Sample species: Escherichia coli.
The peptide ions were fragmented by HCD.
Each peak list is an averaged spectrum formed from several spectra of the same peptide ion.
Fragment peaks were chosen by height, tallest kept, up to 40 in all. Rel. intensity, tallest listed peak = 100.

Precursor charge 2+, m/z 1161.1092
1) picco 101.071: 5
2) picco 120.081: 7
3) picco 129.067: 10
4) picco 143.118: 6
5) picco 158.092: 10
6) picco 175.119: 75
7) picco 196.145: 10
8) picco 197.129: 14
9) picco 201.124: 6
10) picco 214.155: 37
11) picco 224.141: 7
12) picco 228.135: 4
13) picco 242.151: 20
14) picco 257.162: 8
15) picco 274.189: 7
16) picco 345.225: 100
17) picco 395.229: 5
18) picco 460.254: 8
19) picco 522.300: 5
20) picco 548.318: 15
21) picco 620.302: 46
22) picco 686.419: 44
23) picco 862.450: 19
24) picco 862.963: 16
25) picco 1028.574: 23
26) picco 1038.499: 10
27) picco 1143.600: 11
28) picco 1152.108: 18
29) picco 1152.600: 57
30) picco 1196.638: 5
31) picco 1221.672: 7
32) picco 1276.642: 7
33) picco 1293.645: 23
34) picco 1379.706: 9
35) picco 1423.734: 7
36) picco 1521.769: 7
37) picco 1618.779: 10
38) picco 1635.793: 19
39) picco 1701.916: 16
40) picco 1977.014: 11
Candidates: {"QIIGADGLIFQDLNDLIDAVR with a sodium ion in place of a proton (+21.982 Da); the site is not settled": 0.90}
Taxon: Escherichia coli
Peak annotations:
1) picco 101.071: 5 "a1"
2) picco 120.081: 7 "immonium F"
3) picco 129.067: 10 "int GA"
4) picco 143.118: 6 "none"
5) picco 158.092: 10 "y1-NH3"
6) picco 175.119: 75 "y1"
7) picco 196.145: 10 "none"
8) picco 197.129: 14 "none"
9) picco 201.124: 6 "none"
10) picco 214.155: 37 "a2"
11) picco 224.141: 7 "b2-H2O"
12) picco 228.135: 4 "int LN"
13) picco 242.151: 20 "b2"
14) picco 257.162: 8 "y2-NH3"
15) picco 274.189: 7 "y2"
16) picco 345.225: 100 "y3"
17) picco 395.229: 5 "b4-NH3"
18) picco 460.254: 8 "y4"
19) picco 522.300: 5 "none"
20) picco 548.318: 15 "none"
21) picco 620.302: 46 "b6"
22) picco 686.419: 44 "y6"
23) picco 862.450: 19 "none"
24) picco 862.963: 16 "none"
25) picco 1028.574: 23 "y9"
26) picco 1038.499: 10 "none"
27) picco 1143.600: 11 "y10"
28) picco 1152.108: 18 "precursor-H2O^2+"
29) picco 1152.600: 57 "precursor-NH3^2+"
30) picco 1196.638: 5 "none"
31) picco 1221.672: 7 "none"
32) picco 1276.642: 7 "none"
33) picco 1293.645: 23 "b12"
34) picco 1379.706: 9 "none"
35) picco 1423.734: 7 "none"
36) picco 1521.769: 7 "none"
37) picco 1618.779: 10 "b15-NH3"
38) picco 1635.793: 19 "b15"
39) picco 1701.916: 16 "y15"
40) picco 1977.014: 11 "none"